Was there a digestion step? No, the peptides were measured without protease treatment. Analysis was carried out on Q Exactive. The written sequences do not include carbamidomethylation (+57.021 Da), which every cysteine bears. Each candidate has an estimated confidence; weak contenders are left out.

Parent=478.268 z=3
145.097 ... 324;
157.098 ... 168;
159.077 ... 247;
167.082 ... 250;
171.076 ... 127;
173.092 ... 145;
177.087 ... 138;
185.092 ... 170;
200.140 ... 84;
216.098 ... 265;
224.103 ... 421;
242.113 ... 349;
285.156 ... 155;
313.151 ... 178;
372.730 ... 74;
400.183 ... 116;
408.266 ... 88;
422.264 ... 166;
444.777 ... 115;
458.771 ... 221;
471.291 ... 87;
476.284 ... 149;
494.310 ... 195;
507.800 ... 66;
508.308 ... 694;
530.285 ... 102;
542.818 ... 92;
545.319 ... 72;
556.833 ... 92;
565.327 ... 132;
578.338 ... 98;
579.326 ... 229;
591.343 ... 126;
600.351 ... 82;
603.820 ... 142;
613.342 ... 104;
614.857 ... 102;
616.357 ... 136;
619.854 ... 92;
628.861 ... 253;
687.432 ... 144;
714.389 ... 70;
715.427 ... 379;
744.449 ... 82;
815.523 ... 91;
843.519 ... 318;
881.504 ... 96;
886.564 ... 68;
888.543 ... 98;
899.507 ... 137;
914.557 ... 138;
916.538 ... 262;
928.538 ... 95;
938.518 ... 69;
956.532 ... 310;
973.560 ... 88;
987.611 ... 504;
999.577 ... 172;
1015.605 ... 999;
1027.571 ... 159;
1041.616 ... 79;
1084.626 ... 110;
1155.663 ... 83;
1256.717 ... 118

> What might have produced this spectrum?
TAKGLFRAAVPSGAS
Match confidence: very high

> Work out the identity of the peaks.
145.097 [a2], 159.077 [y2-H2O], 173.092 [b2], 177.087 [y2], 216.098 [y3-H2O], 224.103 [int(PSG-H2O)], 242.113 [int(PSG)], 313.151 [int(PSGA)], 400.183 [y5-H2O], 458.771 [b9 2+], 471.291 [b5], 508.308 [b10 2+], 556.833 [b11 2+], 591.343 [b12-H2O 2+], 600.351 [b12 2+], 619.854 [b13-H2O 2+], 628.861 [b13 2+], 888.543 [a9], 899.507 [b9-NH3], 916.538 [b9], 987.611 [a10], 1015.605 [b10], 1256.717 [b13]

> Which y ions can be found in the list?
y2.

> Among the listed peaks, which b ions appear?
b2, b5, b9, b10, b11, b12 and b13.